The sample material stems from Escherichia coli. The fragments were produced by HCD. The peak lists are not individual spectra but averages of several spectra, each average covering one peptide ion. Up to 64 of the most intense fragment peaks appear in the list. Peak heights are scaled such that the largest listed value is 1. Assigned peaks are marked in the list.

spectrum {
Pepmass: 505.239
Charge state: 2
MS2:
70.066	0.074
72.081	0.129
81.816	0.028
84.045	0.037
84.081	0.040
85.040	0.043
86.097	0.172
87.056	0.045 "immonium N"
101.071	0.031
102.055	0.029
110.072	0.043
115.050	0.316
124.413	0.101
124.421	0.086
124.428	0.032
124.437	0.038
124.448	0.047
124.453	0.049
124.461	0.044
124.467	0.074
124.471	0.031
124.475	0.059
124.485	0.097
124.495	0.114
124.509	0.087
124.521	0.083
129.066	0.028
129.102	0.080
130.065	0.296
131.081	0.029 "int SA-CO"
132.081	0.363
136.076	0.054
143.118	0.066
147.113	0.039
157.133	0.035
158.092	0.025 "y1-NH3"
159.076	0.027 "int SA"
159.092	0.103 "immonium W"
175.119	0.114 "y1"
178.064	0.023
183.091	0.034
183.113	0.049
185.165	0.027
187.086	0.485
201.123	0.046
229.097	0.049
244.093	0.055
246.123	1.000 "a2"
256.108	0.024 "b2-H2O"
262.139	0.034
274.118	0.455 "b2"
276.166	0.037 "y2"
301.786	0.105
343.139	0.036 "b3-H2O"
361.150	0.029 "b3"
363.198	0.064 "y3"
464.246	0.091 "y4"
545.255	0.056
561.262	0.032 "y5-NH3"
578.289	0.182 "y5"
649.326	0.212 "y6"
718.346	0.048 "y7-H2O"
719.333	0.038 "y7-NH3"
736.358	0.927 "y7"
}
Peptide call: SWSANTSTR
ID confidence: 99%
Elemental formula: C41H64N14O16
Monoisotopic mass: 1008.4625 Da
Bonds covered: 7 of 8
Source protein: Uncharacterized protein YjbD (yjbD, P32685)
Residues: 79-87
Protein's organism: Escherichia coli